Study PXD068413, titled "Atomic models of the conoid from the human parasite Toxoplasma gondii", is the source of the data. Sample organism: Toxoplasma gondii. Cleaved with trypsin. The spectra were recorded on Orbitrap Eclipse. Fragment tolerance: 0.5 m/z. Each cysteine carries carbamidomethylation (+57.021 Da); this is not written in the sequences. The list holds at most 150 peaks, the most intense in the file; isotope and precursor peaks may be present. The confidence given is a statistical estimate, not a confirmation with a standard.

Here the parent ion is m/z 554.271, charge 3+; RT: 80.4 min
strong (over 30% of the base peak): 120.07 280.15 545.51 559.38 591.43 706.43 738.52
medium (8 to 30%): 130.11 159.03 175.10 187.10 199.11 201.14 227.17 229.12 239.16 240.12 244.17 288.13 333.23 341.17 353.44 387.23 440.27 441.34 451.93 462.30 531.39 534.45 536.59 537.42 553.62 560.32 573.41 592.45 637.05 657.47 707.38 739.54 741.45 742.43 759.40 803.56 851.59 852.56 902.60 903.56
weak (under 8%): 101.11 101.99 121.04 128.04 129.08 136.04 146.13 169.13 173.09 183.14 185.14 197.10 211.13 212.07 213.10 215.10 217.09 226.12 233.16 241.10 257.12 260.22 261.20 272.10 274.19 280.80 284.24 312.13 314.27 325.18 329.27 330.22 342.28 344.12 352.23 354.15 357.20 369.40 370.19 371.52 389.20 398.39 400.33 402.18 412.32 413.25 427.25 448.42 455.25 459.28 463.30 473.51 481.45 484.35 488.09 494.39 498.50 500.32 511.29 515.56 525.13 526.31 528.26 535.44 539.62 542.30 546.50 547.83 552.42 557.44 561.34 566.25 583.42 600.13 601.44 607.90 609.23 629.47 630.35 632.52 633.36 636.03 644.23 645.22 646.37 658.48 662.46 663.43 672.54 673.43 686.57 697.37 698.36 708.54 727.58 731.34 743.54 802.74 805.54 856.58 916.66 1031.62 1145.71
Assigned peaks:
175.10	y1 +R
333.23	y3 +SA
462.30	y4 +E
559.38	y5 +P
280.15	y5(2+)
706.43	y6 +F
805.54	y7 +V
902.60	y8 +P
451.93	y8(2+)
1031.62	y9 +E
1145.71	y10 +N
573.41	y10(2+)
229.12	b2 +DL
759.40	b6
657.47	y11-18(2+)
211.13	b2-18
741.45	b6-18
742.43	b6-17
591.43	b10-18(2+)
201.14	a2
120.07	Imm-F
159.03	Imm-W
463.30	y4 13C
560.32	y5 13C
707.38	y6 13C
743.54	b6-17 13C
903.56	y8 13C
Best match: DLTWNEPVFPESAR
Match confidence: very strong
Molecular formula: C75H109N19O24
Calculated monoisotopic mass: 1659.7893 Da
Bonds covered: 10 of 13